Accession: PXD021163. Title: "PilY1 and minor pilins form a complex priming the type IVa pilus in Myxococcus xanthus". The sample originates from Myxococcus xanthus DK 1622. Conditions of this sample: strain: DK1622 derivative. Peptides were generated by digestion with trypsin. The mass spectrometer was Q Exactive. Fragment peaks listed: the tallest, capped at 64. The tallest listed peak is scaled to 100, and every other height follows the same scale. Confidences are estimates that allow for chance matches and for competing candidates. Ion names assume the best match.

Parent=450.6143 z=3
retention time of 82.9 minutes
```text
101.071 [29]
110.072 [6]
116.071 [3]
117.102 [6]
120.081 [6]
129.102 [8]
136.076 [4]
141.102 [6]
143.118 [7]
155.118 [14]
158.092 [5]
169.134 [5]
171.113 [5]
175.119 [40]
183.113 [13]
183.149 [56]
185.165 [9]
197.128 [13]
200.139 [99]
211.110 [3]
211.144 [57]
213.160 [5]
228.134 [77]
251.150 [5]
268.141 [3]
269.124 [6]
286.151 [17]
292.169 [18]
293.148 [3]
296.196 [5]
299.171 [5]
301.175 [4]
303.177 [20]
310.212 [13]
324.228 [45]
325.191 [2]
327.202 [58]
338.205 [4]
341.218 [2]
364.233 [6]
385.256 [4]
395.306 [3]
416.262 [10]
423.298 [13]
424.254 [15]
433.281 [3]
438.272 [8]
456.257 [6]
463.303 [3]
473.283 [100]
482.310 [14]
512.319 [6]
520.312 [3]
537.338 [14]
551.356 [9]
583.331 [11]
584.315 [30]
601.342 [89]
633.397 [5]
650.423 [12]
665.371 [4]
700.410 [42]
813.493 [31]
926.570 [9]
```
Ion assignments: 101.071 -> Imm-Q | 143.118 -> internal GL-CO | 158.092 -> y1-NH3 | 169.134 -> internal VP-CO | 171.113 -> internal GL | 175.119 -> y1 | 183.149 -> internal PI-CO | 185.165 -> internal IV-CO | 197.128 -> internal VP | 200.139 -> a2 | 211.110 -> b2-NH3 | 211.144 -> internal PI | 213.160 -> internal IV | 228.134 -> b2 | 286.151 -> y2-NH3 | 299.171 -> internal QGL | 301.175 -> y5 2+ | 303.177 -> y2 | 310.212 -> internal IVP | 324.228 -> internal PIL | 327.202 -> b3 | 341.218 -> internal LVQ | 416.262 -> y3 | 423.298 -> internal IVPI | 424.254 -> b4 | 456.257 -> y4-NH3 | 473.283 -> y4 | 512.319 -> y9 2+ | 520.312 -> b5-NH3 | 537.338 -> b5 | 551.356 -> internal PILVQ | 584.315 -> y5-NH3 | 601.342 -> y5 | 633.397 -> b6-NH3 | 650.423 -> b6 | 700.410 -> y6 | 813.493 -> y7 | 926.570 -> y8
First choice: NIVPILVQGLQR, probability 99%
Monoisotopic mass: 1348.8191 Da
Precursor mass error: +1.5 ppm
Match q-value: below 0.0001
Protein match: Glutamine--fructose-6-phosphate aminotransferase [isomerizing] (glmS, Q1DF02)
Species: Myxococcus xanthus
Order not fixed by the main ion series: N1-I2